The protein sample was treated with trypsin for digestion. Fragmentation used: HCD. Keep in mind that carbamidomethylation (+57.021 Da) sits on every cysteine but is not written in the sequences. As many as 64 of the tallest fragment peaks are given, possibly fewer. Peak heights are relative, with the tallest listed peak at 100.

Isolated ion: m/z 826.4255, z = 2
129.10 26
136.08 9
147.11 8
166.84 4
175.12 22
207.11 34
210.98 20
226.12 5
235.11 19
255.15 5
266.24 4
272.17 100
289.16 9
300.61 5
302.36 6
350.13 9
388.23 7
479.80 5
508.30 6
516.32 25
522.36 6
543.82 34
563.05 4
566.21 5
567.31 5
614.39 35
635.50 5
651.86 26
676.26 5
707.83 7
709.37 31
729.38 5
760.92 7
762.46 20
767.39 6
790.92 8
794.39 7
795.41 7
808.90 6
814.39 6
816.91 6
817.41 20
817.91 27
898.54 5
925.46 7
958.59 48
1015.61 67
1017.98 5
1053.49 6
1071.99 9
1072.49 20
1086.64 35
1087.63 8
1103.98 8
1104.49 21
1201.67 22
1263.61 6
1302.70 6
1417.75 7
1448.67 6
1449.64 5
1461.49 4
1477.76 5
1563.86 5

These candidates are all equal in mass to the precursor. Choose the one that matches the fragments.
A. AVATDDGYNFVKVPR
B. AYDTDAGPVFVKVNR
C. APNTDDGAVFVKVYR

Choice B (AYDTDAGPVFVKVNR). Per candidate, the matched b and y ions number 4 for A, 21 for B and 3 for C.

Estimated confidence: 99%
Ion assignments:
  136.08 immonium Y
  175.12 y1+
  207.11 a2+
  226.12 int(AGP)
  235.11 b2+
  289.16 y2+
  350.13 b3+
  388.23 y3+
  479.80 y8++
  508.30 y9++
  516.32 y4+
  543.82 y10++
  566.21 b5+
  651.86 y12++
  676.26 b7-H2O+
  709.37 y13++
  762.46 y6+
  790.92 y14++
  817.41 prec-H2O++
  817.91 prec-NH3++
  958.59 y8+
  1015.61 y9+
  1086.64 y10+
  1201.67 y11+
  1302.70 y12+
  1417.75 y13+
  1477.76 b14+